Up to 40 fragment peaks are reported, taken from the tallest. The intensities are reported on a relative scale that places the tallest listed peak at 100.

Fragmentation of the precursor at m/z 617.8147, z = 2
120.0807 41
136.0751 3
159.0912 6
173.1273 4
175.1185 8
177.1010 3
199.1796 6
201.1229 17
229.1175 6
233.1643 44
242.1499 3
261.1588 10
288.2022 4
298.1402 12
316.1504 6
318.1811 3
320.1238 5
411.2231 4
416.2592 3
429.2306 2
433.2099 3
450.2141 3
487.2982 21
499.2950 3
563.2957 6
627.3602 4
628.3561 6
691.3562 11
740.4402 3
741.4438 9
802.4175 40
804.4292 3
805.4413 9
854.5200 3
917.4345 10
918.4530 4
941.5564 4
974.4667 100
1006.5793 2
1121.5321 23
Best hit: LFGDWEAQLR (0.99)
Modified residues: none | Elemental formula: C57H83N15O16 | Calculated mass: 1233.6142 Da | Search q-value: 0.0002 | Residues whose order the peaks leave open: W5-E6
Peak identities:
* 120.0807 = Imm-F
* 159.0912 = Imm-W
* 175.1185 = y1
* 233.1643 = a2
* 242.1499 = internal QL
* 261.1588 = b2
* 288.2022 = y2
* 318.1811 = b3
* 320.1238 = internal FGD
* 416.2592 = y3
* 433.2099 = b4
* 487.2982 = y4
* 802.4175 = y6
* 917.4345 = y7
* 974.4667 = y8
* 1121.5321 = y9

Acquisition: Sample details: material: cells. The proteins underwent trypsin digestion. These spectra were measured on Orbitrap Fusion Lumos.